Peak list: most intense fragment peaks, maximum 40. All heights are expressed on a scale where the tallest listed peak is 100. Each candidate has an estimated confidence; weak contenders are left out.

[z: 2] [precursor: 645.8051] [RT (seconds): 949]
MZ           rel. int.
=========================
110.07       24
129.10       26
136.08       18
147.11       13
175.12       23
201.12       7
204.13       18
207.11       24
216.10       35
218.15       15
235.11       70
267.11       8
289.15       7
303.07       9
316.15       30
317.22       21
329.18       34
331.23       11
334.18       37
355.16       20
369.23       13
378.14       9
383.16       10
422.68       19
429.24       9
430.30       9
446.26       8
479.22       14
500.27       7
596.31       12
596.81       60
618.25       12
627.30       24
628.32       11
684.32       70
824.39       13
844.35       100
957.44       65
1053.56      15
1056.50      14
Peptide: YAVLC[Carbamidomethyl]GGGSNHR (0.99)
Monoisotopic mass: 1289.5935 Da; Matched intensity: 53%; Bonds covered: 6 of 11; Neutral mass: 1289.596 Da
Labelled peaks: immonium H = 110.07; immonium Y = 136.08; y1+ = 175.12; a2+ = 207.11; b2+ = 235.11; b3+ = 334.18; y8++ = 422.68; y9++ = 479.22; y6+ = 627.30; y7+ = 684.32; y8+ = 844.35; y9+ = 957.44; y10+ = 1056.50

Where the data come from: Protease used: trypsin. Which instrument and fragmentation? Orbitrap Fusion Lumos and HCD.